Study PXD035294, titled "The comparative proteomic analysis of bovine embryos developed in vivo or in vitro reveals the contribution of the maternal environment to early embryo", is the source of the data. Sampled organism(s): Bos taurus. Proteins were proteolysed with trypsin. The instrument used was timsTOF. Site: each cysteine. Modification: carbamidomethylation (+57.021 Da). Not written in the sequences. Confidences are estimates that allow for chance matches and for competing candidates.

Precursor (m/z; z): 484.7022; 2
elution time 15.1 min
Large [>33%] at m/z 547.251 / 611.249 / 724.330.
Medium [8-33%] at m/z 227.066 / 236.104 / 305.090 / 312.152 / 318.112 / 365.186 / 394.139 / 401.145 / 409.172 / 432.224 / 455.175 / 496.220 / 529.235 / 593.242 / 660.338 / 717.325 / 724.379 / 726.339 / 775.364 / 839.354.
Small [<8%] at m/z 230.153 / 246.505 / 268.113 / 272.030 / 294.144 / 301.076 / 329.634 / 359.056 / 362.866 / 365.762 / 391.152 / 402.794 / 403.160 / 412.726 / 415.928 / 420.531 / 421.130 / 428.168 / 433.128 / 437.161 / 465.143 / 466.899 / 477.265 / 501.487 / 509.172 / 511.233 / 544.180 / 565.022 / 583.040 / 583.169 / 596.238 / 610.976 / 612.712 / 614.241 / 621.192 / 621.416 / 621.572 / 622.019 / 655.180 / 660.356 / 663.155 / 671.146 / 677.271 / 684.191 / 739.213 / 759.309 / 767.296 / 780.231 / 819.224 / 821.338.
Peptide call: EDIDMAM(+15.99)K
Conf.: secure
Modified residues: oxidation on M7 | Molecular formula: C38H65N9O16S2 | Calculated mass: 967.3991 Da | Mass error: -9.5 ppm | Cleavages seen: 6 of 7 | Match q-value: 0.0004 | Species: Bos taurus | Precursor neutral mass: 967.390 Da
What each peak is: b(2)-H2O+ at 227.066; y(2)+ at 294.144; y(3)+ at 365.186; y(4)-CH4SO+ at 432.224; b(4)-H2O+ at 455.175; int(DMAM(+15.99)) at 465.143; y(4)+ at 496.220; y(5)-CH4SO+ at 547.251; y(5)-H2O+ at 593.242; y(5)+ at 611.249; y(6)+ at 724.330; y(7)-H2O+ at 821.338; y(7)+ at 839.354